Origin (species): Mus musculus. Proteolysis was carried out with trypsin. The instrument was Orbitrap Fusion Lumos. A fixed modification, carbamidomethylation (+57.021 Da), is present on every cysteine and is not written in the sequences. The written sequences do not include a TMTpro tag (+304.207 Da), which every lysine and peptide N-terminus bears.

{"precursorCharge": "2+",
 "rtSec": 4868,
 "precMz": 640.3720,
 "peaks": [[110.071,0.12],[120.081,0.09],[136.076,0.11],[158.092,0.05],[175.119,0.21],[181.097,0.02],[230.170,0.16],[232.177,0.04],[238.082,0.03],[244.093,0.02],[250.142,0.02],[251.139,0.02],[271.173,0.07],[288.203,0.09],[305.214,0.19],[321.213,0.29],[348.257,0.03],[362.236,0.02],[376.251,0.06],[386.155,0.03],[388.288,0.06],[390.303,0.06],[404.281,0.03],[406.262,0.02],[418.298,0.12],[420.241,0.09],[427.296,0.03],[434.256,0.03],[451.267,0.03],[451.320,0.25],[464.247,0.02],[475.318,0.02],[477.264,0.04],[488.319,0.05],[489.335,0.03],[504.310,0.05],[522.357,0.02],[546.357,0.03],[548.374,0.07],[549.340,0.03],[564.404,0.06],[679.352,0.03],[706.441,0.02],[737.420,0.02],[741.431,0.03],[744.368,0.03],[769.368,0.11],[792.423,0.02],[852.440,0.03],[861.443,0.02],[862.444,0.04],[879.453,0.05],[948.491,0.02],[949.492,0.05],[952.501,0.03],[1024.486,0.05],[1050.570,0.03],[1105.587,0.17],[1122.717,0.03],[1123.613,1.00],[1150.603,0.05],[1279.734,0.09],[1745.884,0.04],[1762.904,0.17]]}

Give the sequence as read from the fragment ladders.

Precursor: m/z 640.3720; charge: 2+; neutral mass: 1278.729 Da.

Reading the y ions from the C-terminus, with water plus a proton (19.018) as the start:
y1 175.119: +156.101 = R
y2 288.203: +113.084 = L/I
y4 488.319: +200.116 = maybe L/I + S, or T + V; order not shown
y? 862.444: +374.125 = an unread stretch
MH+ - last y ion: 417.29 = L/I with the terminal +304.21

b series, read from the N-terminus, starting from a proton (1.007):
b1 418.298: +417.291 = L/I with the terminal +304.21
b2 549.340: +131.042 = M
b4 792.423: +243.083 = maybe D + Q, or E + N, or G + W; order not shown
b5 879.453: +87.030 = S
The last b ion falls 382.27 short of MH+ minus water, which corresponds to an unread stretch

Joining the ladders at b 879.453 and y 288.203: 113.09 = L/I

Together the steps give LM[gap 243.083]SLLR, with each open stretch written as its mass. L = Leu or Ile.

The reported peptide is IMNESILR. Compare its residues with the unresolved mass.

243.083 Da is NE, whose residues add up to 243.086.
Its calculated mass is 1278.729 Da, and the precursor gives 1278.729.

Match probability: 99%
Ions assigned:
y(1)-17: 158.092
y(1): 175.119
y(2)-17: 271.173
y(2): 288.203
tag ion: 305.214
a(1): 390.303
b(1): 418.298
y(4): 488.319
b(2): 549.340
b(4): 792.423
b(5)-18: 861.443
y(7): 862.444
b(5): 879.453
precursor: 1279.734